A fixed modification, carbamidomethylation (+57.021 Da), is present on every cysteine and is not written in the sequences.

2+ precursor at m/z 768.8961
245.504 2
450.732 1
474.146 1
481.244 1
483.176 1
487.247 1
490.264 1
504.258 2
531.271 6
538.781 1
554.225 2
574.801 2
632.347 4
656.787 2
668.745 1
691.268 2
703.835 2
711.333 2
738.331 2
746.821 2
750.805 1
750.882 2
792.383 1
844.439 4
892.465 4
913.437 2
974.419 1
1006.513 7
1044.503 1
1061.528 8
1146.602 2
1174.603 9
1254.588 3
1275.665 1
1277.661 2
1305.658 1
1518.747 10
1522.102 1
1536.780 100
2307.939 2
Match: ITFNRPYNPATDK
Confidence: near certain, 99%
Molecular formula: C69H105N19O21
Theoretical neutral mass: 1535.7732 Da
Precursor error: +2.9 ppm
Matched intensity: 71%
Cleavages seen: 6 of 12
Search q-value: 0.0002
Neutral mass: 1535.778 Da
Residues the ladder does not order: I1-N4, P6-Y7, P9-A10, D12-K13
Peaks accounted for: 1536.780 -> parent, 1174.603 -> b10, 1061.528 -> y9, 1006.513 -> b8, 531.271 -> y5, 892.465 -> b7, 632.347 -> b5, 1146.602 -> a10, 703.835 -> y12-NH3^2, 1275.665 -> b11, 1044.503 -> y9-NH3

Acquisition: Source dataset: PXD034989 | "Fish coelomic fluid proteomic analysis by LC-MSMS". Proteins were cut into peptides with trypsin. Source instrument: timsTOF Pro.